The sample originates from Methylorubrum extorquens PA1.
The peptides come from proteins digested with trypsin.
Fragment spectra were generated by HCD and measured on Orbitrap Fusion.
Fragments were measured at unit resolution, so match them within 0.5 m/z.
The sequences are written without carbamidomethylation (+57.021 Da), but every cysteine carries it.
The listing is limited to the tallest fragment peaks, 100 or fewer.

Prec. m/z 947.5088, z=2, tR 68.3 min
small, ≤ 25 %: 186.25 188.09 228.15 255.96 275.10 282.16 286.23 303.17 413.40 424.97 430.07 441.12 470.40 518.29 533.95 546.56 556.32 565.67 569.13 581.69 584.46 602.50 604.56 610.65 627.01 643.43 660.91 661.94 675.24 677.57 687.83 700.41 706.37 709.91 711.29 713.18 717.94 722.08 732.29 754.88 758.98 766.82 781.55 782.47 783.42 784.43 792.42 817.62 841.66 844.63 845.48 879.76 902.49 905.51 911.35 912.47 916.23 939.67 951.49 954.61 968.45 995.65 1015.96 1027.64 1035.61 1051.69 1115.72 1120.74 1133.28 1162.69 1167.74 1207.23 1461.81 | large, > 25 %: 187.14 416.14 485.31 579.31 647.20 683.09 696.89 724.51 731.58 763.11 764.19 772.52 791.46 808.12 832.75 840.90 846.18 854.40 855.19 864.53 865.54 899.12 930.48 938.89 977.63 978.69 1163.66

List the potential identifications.
RYSGDLATLGKGELFVPA [0.99]

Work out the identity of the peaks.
{"187.14": "y2", "286.23": "y3", "546.56": "y5", "732.29": "y7", "579.31": "b5", "864.53": "b8", "977.63": "b9", "1162.69": "b11", "1461.81": "b14", "731.58": "b14^2", "303.17": "b2-NH3", "938.89": "precursor-H2O^2", "978.69": "b9 isotope"}

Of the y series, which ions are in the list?
y2, y3, y5 and y7.

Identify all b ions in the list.
b5, b8, b9, b11 and b14.